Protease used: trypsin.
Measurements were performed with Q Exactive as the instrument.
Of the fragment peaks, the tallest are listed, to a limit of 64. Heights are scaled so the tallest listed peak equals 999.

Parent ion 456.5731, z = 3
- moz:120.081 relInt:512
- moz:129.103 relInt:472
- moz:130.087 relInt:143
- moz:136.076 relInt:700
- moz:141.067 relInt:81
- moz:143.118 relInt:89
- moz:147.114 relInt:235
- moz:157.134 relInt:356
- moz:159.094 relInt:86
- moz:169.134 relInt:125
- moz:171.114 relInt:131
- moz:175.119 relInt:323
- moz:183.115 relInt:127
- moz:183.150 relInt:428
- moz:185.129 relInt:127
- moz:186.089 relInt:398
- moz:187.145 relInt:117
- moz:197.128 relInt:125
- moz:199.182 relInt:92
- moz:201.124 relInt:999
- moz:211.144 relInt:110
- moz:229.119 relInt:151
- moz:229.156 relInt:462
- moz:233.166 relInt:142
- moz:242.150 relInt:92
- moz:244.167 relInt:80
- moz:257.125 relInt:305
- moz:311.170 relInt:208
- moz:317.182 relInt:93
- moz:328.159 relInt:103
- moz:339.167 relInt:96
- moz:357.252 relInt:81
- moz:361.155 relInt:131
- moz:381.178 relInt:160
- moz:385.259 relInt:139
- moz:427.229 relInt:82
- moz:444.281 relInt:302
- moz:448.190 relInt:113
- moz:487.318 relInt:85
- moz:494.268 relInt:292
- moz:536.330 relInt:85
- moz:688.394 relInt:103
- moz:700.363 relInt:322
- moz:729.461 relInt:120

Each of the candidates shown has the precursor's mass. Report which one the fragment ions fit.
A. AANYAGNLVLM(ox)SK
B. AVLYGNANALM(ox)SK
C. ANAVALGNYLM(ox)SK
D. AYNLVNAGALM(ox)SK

(C)
Matches (b and y ions) = 4 for A, 4 for B, 6 for C and 3 for D.

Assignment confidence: secure
Peak annotations: 129.103 y1-H2O; 130.087 y1-NH3; 136.076 immonium Y; 147.114 y1; 186.089 b2; 242.150 AVA internal; 257.125 b3; 317.182 y3-CH4SO; 339.167 b4-NH3; 381.178 y3; 427.229 b5; 494.268 y4